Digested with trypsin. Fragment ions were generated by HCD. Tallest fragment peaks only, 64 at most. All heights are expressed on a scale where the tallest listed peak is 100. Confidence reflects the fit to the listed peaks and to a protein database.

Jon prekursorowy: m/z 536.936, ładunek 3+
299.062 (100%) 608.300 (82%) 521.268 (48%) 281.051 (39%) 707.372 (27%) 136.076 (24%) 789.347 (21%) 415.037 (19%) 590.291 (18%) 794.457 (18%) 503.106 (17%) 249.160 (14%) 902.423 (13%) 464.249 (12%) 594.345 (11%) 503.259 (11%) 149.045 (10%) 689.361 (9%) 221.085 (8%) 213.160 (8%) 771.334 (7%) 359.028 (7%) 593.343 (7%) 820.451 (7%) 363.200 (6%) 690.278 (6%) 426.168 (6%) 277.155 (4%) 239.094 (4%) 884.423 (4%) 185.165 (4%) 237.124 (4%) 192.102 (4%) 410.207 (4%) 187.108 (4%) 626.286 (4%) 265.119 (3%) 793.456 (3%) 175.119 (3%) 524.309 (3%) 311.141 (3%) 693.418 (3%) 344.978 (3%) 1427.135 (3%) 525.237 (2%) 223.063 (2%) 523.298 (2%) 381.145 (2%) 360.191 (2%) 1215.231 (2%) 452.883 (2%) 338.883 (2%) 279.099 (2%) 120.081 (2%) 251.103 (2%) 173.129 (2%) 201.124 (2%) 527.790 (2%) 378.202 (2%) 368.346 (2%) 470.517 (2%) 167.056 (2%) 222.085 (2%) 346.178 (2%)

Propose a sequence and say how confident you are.
YTDYFVIVSGTSTR - 99%

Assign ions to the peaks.
F immonium at 120.08, Y immonium at 136.08, y1+ at 175.12, int. VI-CO at 185.17, int. VS at 187.11, int. VI at 213.16, a2+ at 237.12, int. DY-CO at 251.10, b2+ at 265.12, int. DY at 279.10, int. YF at 311.14, y3+ at 363.20, int. YFV at 410.21, int. DYF at 426.17, y4+ at 464.25, y5-H2O+ at 503.26, y5+ at 521.27, int. DYFV at 525.24, y6-H2O+ at 590.29, y6+ at 608.30, y7-H2O+ at 689.36, b5+ at 690.28, y7+ at 707.37, b6-H2O+ at 771.33, b6+ at 789.35, y8+ at 820.45, b7-H2O+ at 884.42, b7+ at 902.42

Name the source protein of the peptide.
Mitochondrial assembly of ribosomal large subunit protein 1 (MALSU1, Q96EH3), residues 120 to 133.

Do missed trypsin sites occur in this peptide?
No.